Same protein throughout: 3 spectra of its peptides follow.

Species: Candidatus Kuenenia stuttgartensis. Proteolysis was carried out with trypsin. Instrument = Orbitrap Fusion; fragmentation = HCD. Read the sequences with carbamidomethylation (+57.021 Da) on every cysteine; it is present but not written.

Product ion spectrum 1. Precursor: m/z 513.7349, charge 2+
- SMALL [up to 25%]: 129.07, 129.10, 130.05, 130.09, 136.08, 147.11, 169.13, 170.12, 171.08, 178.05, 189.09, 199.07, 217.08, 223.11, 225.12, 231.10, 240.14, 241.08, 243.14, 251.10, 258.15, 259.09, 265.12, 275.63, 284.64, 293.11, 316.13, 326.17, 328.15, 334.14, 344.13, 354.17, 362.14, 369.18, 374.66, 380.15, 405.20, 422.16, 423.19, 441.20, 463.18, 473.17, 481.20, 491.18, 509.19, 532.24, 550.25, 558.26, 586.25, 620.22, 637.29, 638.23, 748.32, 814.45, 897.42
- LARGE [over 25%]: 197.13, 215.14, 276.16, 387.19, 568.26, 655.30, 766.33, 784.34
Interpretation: EIESYEEK, probability 99%
Fragment ions:
129.10  y1-18
130.09  y1-17
136.08  Y immonium
147.11  y1
189.09  int ES-28
199.07  int ES-18
215.14  a2
217.08  int ES
223.11  int SY-28
225.12  b2-18
231.10  int EE-28
241.08  int EE-18
243.14  b2
251.10  int SY
258.15  y2-18
259.09  int EE
265.12  int YE-28
275.63  y4-18^2+
276.16  y2
284.64  y4^2+
293.11  int YE
328.15  y5^2+
354.17  b3-18
362.14  int ESY-18
380.15  int ESY
387.19  y3-18
405.20  y3
422.16  int YEE
441.20  b4-18
509.19  int ESYE
550.25  y4-18
568.26  y4
637.29  y5-18
655.30  y5
766.33  y6-18
784.34  y6
897.42  y7

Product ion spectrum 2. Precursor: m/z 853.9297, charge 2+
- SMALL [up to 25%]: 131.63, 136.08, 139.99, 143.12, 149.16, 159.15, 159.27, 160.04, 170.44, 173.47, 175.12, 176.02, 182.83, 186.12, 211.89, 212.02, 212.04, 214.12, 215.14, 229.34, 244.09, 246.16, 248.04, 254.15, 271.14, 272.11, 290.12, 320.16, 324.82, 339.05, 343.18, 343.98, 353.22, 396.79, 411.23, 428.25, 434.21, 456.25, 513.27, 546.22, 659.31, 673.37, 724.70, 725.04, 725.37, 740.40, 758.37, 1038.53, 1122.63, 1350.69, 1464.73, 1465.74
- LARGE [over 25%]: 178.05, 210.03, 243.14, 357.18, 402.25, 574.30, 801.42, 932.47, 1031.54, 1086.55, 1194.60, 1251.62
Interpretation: LENVGYVMQVGDGVAR, probability 99%
Fragment ions:
136.08  Y immonium
175.12  y1
186.12  int NV-28
214.12  int NV
215.14  a2
243.14  b2
244.09  int EN
246.16  y2
271.14  int NVG
320.16  int VGY
357.18  b3
402.25  y4
428.25  a4
434.21  int NVGY
456.25  b4
513.27  b5
574.30  y6
659.31  b6-17
673.37  y7
758.37  b7-17
801.42  y8
932.47  y9
1031.54  y10
1194.60  y11
1251.62  y12
1350.69  y13
1464.73  y14
1465.74  y14 isotope

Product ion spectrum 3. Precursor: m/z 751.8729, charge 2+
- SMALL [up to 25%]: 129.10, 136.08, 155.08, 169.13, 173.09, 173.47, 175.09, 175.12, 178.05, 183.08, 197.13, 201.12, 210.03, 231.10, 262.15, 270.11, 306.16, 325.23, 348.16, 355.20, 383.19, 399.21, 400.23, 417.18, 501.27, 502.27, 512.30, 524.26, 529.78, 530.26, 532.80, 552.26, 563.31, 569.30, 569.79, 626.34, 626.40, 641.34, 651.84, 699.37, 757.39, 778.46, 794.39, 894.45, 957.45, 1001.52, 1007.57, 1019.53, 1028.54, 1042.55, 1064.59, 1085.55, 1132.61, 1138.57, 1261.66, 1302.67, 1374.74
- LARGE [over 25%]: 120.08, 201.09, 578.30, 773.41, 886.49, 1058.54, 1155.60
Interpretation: EAFPGDIFNLHSR, probability 99%
Fragment ions:
120.08  F immonium
155.08  int PG
173.09  a2
175.12  y1
183.08  b2-18
201.09  b2
262.15  y2
270.11  int PGD
348.16  b3
383.19  int PGDI
399.21  y3
417.18  int FPGD
501.27  y8^2+
512.30  y4
529.78  y9^2+
530.26  int PGDIF
569.30  y10-18^2+
569.79  y10-17^2+
578.30  y10^2+
626.34  y5
651.84  y11^2+
773.41  y6
886.49  y7
1001.52  y8
1058.54  y9
1138.57  y10-17
1155.60  y10
1302.67  y11

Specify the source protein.
ATP synthase subunit alpha (atpA, Q1Q3H2, Kuenenia stuttgartiensis).

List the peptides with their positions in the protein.
EIESYEEK (15-22), LENVGYVMQVGDGVAR (25-40), EAFPGDIFNLHSR (284-296).

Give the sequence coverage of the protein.
37 of 504 amino acid residues (7%).